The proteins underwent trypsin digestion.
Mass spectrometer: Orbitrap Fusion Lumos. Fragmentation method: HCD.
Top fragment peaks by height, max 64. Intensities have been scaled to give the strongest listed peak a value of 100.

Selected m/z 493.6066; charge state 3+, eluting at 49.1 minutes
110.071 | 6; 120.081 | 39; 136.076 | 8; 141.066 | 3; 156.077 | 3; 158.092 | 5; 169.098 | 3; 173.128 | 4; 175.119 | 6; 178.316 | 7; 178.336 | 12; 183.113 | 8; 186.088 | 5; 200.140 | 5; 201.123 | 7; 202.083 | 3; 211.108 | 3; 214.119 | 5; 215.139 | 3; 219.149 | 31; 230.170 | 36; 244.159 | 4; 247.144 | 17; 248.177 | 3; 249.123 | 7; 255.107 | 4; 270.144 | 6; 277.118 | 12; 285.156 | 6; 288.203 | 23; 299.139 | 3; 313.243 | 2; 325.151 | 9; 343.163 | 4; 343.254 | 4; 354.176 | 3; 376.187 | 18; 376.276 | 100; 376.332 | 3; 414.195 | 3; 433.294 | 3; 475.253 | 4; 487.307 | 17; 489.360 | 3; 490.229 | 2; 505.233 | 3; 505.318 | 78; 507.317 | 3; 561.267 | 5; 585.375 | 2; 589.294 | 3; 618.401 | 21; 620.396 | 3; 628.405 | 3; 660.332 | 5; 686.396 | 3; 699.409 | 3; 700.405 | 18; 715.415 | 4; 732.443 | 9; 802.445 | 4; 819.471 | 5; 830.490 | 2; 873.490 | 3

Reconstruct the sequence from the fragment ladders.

Precursor m/z = 493.6066, charge = 3+, neutral mass = 1477.798 Da.

y series read C-terminus first; origin at water plus a proton (19.018):
y1 376.276: +357.258 = K(+229.16)
y2 505.318: +129.042 = E
y3 618.401: +113.083 = L/I
y4 732.443: +114.042 = N
y5 819.471: +87.028 = S
Interval from the last y ion to the full peptide (MH+): 659.33 = a stretch of undetermined residues

Here is the b series, read from the N-terminus and starting from a proton (1.007):
b2 247.144: +246.137 = a gap that may be F + V (this step gives no order)
b3 376.187: +129.043 = E
b4 475.253: +99.066 = V
b5 589.294: +114.041 = N
b6 660.332: +71.038 = A

So far the sequence reads [246.137 Da]EVNASNLEK[+229.1629], with masses in place of the unread parts. Read L as L or I.

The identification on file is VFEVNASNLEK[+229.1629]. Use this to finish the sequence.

246.137 Da is VF, whose residues add up to 246.137.
Its calculated mass is 1477.798 Da, and the precursor gives 1477.798.

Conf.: 0.99
Matched peaks: {"120.081": "imm F", "158.092": "internal NA-CO", "186.088": "internal NA", "202.083": "internal SN", "214.119": "internal VN", "219.149": "a2", "230.170": "intact tag", "244.159": "y2-H2O++", "247.144": "b2", "249.123": "internal FE-CO", "277.118": "internal FE", "285.156": "internal VNA", "325.151": "internal EVN-H2O", "343.163": "internal EVN", "376.187": "b3", "376.276": "y1", "414.195": "internal EVNA", "475.253": "b4", "487.307": "y2-H2O", "490.229": "internal FEVN", "505.318": "y2", "589.294": "b5", "618.401": "y3", "660.332": "b6", "715.415": "y4-NH3", "732.443": "y4", "802.445": "y5-NH3", "819.471": "y5", "873.490": "y6-NH3"}